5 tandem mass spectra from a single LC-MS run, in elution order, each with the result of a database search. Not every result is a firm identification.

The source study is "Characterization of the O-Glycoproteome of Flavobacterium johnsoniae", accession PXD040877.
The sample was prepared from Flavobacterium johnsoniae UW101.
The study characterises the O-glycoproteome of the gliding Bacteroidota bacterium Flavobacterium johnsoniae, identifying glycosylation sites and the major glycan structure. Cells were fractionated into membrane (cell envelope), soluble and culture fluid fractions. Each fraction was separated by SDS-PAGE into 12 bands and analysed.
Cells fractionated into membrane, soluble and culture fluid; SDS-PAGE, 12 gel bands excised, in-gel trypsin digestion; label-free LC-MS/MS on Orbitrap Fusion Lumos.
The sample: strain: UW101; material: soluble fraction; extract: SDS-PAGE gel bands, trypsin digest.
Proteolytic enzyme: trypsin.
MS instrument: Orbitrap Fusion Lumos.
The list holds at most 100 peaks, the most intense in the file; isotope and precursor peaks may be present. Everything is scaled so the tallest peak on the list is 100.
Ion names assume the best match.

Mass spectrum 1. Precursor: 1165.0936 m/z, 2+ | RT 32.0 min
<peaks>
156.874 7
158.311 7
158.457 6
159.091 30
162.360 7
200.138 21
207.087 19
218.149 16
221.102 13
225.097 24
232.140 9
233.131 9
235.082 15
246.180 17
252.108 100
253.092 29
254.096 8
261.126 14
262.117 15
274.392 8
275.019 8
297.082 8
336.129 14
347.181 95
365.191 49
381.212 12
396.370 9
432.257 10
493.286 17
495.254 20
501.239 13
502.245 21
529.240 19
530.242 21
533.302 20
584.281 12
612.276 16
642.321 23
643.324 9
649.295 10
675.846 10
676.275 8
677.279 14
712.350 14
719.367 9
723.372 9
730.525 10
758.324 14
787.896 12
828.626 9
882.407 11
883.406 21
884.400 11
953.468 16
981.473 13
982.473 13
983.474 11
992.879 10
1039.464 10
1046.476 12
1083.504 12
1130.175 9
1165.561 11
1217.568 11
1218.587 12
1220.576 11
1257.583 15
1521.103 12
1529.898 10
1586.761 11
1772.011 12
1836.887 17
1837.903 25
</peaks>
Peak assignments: y2-H2O 200.138; y2 218.149; b2-NH3 235.082; b2 252.108; b3-H2O 347.181; b3 365.191; y3 381.212; b4 493.286; y4 495.254; y5 642.321; y5 isotope 643.324; b14²⁺ 723.372; b15²⁺ 787.896
Potential peptides:
  HNIKPGVATGDQVQEIFNYAK	high, 90%
Error: -5.8 ppm | Protein's organism: Flavobacterium johnsoniae | Order taken from the database: H1-N2, P5-Q14, A20-K21

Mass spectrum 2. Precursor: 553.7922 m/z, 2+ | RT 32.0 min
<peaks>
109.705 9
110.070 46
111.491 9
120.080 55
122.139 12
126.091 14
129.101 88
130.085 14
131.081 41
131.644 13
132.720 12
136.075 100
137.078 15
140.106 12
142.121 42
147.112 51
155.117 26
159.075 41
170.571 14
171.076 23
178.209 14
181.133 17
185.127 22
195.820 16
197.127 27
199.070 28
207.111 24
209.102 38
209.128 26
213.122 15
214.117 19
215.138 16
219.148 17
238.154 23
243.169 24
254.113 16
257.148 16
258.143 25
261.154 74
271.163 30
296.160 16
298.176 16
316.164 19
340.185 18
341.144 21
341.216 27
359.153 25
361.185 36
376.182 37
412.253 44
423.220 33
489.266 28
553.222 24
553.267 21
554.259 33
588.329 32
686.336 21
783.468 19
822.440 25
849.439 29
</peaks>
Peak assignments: immonium F 120.080; y1-H2O 129.101; y1-NH3 130.085; a2 131.081; y1 147.112; b2 159.075; b3 258.143; y2 261.154; y3-NH3 359.153; int(VNF) 361.185; y3 376.182; y4 489.266; y5 588.329; y7 849.439
Potential peptides:
  SAVNFVLN(+0.98)NK	high, 85%
  SAVNFVLNN(+0.98)K	very low, 10%
Error: -6.3 ppm | Protein's organism: Flavobacterium johnsoniae | Order taken from the database: S1-A2, N4-F5

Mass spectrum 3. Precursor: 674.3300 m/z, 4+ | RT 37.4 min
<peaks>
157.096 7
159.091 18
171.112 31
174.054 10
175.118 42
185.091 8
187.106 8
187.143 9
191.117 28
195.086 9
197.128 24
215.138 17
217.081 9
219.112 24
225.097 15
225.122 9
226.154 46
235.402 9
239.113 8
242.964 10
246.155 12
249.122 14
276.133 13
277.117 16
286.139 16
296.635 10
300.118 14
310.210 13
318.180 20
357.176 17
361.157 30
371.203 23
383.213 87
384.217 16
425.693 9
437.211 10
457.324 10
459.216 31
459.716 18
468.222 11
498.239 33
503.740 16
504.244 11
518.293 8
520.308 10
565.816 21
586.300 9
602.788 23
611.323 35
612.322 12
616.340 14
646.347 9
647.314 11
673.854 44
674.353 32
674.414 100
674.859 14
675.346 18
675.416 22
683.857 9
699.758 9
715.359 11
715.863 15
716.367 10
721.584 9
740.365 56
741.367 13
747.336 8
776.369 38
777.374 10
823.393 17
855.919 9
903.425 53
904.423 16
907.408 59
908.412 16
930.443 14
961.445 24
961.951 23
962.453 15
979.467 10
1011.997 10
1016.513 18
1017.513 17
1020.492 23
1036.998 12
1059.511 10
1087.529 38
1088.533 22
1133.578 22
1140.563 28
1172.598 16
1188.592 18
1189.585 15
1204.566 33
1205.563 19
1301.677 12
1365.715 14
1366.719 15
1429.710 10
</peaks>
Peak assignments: b2 171.112; b3 318.180; y3 371.203; y10²⁺ 602.788; y5 647.314; y12²⁺ 715.359; y12²⁺ isotope 715.863; y12²⁺ 2nd isotope 716.367; y14²⁺ 823.393; y16²⁺ 961.445; y16²⁺ isotope 961.951; y16²⁺ 2nd isotope 962.453; y10-CH4SO 1140.563; y10 1204.566; y10 isotope 1205.563; y12-CH4SO 1365.715; y12-CH4SO isotope 1366.719; y12 1429.710
Potential peptides:
  VAFAGLDVFESEPKPEM(+15.99)AILM(+31.99)HSK	low, 40%

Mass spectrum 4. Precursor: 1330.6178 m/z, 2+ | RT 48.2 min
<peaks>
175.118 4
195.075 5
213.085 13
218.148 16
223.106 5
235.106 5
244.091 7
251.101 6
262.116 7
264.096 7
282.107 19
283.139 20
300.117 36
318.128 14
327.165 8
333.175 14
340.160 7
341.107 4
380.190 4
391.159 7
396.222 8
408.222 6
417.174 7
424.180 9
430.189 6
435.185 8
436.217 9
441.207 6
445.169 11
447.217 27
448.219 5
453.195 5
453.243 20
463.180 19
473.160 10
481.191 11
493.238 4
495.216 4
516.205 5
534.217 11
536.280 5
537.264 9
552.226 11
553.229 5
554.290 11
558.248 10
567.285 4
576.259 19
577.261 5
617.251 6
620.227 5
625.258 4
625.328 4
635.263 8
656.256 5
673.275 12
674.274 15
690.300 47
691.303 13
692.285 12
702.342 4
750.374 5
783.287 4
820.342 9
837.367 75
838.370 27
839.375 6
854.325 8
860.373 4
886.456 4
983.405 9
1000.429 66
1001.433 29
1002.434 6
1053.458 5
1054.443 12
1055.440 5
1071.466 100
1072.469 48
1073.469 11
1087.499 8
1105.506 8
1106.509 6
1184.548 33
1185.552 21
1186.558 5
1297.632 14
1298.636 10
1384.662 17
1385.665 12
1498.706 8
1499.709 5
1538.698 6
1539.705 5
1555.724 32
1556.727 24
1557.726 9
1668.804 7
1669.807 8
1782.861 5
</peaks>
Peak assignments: b2-H2O 213.085; y2 218.148; int(SY-CO) 223.106; int(YA) 235.106; int(NE) 244.091; int(SY) 251.101; int(FN) 262.116; int(PAN) 283.139; b3-H2O 300.117; b3 318.128; int(ATGP) 327.165; y3 333.175; int(GPAN) 340.160; int(FNE) 391.159; int(PANL) 396.222; y4-NH3 430.189; y4 447.217; y4 isotope 448.219; a4 453.195; int(PANLG) 453.243; b4-H2O 463.180; int(NEND) 473.160; b4 481.191; b5-H2O 534.217; b5 552.226; b5 isotope 553.229; y5-H2O 558.248; int(PANLGN) 567.285; y5 576.259; y5 isotope 577.261; b6-H2O 635.263; y6-NH3 673.275; y6 690.300; y6 isotope 691.303; b7-H2O 692.285; y7-NH3 820.342; y7 837.367; y7 isotope 838.370; y7 2nd isotope 839.375; b9-H2O 860.373; y8-NH3 983.405; y8 1000.429; y8 isotope 1001.433; y8 2nd isotope 1002.434; y9-H2O 1053.458; y9-NH3 1054.443; y9-NH3 isotope 1055.440; y9 1071.466; y9 isotope 1072.469; y9 2nd isotope 1073.469; b11-H2O 1087.499; b11 1105.506; b11 isotope 1106.509; y10 1184.548; y10 isotope 1185.552; y10 2nd isotope 1186.558; y11 1297.632; y11 isotope 1298.636; y12 1384.662; y12 isotope 1385.665; y13 1498.706; y13 isotope 1499.709; y14-NH3 1538.698; y14-NH3 isotope 1539.705; y14 1555.724; y14 isotope 1556.727; y14 2nd isotope 1557.726; y15 1668.804; y15 isotope 1669.807; y16 1782.861
Potential peptides:
  (+42.01)-TSSYATGPANLGNSLIAYFNENDAK	high, 85%
Error: -7.2 ppm | Protein's organism: Flavobacterium johnsoniae | Order taken from the database: T1-S3, T6-A9, A24-K25

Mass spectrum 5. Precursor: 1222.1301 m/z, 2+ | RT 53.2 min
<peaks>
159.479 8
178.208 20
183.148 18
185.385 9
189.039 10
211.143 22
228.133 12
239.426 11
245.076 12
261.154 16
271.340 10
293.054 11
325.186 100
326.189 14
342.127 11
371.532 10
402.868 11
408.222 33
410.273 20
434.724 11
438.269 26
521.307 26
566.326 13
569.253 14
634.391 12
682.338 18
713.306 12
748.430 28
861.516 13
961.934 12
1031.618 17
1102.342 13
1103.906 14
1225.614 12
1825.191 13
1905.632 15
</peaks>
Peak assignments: b2 245.076; y2 261.154; int(PLN) 325.186; int(PLN) isotope 326.189; b3 342.127; y3 408.222; int(PLNI) 438.269; y4 521.307; int(PLNIQ) 566.326; b5 569.253; y5 634.391; b6 682.338; y6 748.430; y7 861.516; y9 1031.618
Potential peptides:
  DEPLNIQGITSEN(+0.98)GLINIIFNK	high, 90%
Error: -7.6 ppm | Protein's organism: Flavobacterium johnsoniae | Order taken from the database: D1-E2, L4-N5, Q7-N13, G14-L15, N21-K22